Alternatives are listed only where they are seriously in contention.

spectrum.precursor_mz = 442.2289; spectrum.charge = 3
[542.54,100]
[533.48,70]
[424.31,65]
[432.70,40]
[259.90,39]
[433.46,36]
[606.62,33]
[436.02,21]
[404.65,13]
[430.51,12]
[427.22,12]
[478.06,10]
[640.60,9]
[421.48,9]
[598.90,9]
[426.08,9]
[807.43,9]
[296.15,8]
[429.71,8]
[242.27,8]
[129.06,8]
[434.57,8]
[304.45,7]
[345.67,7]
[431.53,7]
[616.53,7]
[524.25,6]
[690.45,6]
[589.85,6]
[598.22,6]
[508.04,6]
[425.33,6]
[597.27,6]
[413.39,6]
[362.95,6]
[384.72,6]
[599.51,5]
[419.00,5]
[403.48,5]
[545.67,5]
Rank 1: LKETYGDDKQK
Estimated confidence: high, 99%
Other contenders: none
Formula: C57H93N15O21 | Theoretical neutral mass: 1323.6670 Da | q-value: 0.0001 | Precursor neutral mass: 1323.665 Da | Order not shown by the fragments: G6-D7, D8-Q10
Assigned peaks: 129.06: y1-H2O, 242.27: b2, 259.90: y4(2+), 345.67: y6(2+), 404.65: b7(2+) or y10(3+), 427.22: y7(2+), 478.06: y8(2+), 533.48: y9-H2O(2+), 542.54: y9(2+), 589.85: b10(2+), 597.27: y10-H2O(2+), 606.62: y10(2+), 690.45: y6, 807.43: b7

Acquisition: The study's record names Bathymodiolus thermophilus and Bathymodiolus azoricus. Sample details: material: gill tissue. The protein sample was treated with trypsin for digestion. Fragment tolerance: 0.5 m/z.